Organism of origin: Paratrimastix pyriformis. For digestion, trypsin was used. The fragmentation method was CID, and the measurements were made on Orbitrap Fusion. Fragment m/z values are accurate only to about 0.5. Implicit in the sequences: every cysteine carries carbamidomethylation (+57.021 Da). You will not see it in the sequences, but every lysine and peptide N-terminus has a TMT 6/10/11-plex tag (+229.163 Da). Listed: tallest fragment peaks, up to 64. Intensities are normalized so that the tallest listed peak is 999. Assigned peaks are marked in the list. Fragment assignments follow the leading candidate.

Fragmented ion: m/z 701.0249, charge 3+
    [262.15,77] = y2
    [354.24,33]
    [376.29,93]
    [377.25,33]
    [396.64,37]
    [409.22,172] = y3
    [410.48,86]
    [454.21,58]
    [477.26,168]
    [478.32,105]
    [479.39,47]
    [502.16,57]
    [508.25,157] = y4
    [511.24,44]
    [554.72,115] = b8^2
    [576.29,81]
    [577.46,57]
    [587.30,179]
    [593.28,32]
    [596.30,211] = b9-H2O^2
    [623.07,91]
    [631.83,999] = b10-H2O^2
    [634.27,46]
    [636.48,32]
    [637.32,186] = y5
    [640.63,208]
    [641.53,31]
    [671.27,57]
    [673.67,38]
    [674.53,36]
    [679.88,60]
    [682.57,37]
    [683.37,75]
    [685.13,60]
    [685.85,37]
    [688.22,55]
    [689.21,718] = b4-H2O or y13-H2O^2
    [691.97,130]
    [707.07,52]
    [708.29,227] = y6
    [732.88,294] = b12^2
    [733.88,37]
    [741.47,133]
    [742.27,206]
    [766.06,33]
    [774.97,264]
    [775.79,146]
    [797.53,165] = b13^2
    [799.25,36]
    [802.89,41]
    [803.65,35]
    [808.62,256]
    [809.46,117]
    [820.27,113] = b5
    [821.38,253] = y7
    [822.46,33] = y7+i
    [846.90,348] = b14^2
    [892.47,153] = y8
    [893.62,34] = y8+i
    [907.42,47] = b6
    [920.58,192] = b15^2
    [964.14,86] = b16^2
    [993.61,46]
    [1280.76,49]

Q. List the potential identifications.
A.
#1 AVCM(ox)ISNSTAIAEVFSR (0.99)

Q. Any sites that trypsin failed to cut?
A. No missed cleavages.

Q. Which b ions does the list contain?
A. b5, b6, b8, b12, b13, b14, b15 and b16.

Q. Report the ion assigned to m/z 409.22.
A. m/z: 409.22 | Ion: y3 | Description: the last 3 residues (FSR), charge 1+

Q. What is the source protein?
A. Tubulin alpha chain (PAPYR_3322, A0ABQ8UMB2), residues 374 to 390.